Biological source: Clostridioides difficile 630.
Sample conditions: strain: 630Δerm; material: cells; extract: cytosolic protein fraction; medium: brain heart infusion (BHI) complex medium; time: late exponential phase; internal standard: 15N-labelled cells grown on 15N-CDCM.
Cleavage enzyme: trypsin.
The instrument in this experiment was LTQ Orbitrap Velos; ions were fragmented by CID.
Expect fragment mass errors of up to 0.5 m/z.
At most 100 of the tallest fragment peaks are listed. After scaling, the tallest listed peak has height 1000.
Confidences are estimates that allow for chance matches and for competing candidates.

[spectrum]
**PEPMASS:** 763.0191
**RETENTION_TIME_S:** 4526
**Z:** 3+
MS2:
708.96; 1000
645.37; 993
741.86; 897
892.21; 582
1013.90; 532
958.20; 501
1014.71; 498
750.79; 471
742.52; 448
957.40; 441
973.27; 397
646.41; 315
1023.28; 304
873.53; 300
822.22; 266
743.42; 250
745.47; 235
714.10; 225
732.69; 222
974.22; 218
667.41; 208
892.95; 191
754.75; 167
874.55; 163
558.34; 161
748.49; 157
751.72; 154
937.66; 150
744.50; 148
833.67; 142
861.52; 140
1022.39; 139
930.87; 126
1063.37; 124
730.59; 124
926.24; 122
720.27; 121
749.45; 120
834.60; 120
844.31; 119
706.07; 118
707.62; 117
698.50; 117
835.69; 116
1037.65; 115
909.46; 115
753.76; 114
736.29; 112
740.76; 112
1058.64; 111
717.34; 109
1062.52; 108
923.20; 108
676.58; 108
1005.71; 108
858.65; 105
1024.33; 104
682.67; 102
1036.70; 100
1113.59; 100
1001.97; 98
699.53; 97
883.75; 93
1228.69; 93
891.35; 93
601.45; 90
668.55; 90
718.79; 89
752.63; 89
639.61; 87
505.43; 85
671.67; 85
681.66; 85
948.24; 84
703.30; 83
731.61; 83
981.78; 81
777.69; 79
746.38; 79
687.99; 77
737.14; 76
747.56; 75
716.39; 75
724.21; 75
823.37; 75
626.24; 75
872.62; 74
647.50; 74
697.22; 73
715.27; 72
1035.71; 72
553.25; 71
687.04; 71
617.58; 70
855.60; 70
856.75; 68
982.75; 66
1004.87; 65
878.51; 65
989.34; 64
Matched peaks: 505.43 b_4; 558.34 y_4; 645.37 y_5; 646.41 y_5 isotope; 708.96 y_17^3; 714.10 y_11^2; 748.49 b_6; 822.22 b_13^2; 855.60 y_7-H2O; 861.52 b_7; 873.53 y_7; 874.55 y_7 isotope; 892.21 y_14^2; 957.40 y_15^2; 1013.90 y_16^2; 1036.70 y_8; 1062.52 y_17^2
ID: YPLMNEIKDM[Oxidation]YLN[Deamidated]SYYGR (prob. 98%)
Precursor error: +0.8 ppm | Intensity explained: 32% | Backbone bonds with an ion: 10 of 17